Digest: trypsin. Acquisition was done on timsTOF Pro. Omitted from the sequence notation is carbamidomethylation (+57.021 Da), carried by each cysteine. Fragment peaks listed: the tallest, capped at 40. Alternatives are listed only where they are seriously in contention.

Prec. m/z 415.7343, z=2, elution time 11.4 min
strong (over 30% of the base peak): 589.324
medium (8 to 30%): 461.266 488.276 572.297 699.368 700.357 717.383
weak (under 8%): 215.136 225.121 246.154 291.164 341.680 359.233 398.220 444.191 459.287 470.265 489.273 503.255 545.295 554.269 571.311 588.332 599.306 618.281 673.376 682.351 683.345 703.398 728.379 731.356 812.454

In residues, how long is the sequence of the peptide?
Its length is 7 residues.

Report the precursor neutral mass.
Neutral mass: 829.454 Da; formula: (m/z − 1.00728) × 2.

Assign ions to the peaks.
b2-17 (225.12), y2 (246.15), y3 (359.23), y4-18 (470.27), y4 (488.28), y5-18 (571.31), y5-17 (572.30), y5 (589.32), y6-18 (699.37), y6-17 (700.36), y6 (717.38)

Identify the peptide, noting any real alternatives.
LQTELAR
ID confidence: almost certain

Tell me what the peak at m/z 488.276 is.
That's y4 at m/z 488.276, in other words the last 4 residues (ELAR), charge 1+.

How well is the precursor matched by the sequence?
Expected m/z 415.7402; deviation -14.1 ppm.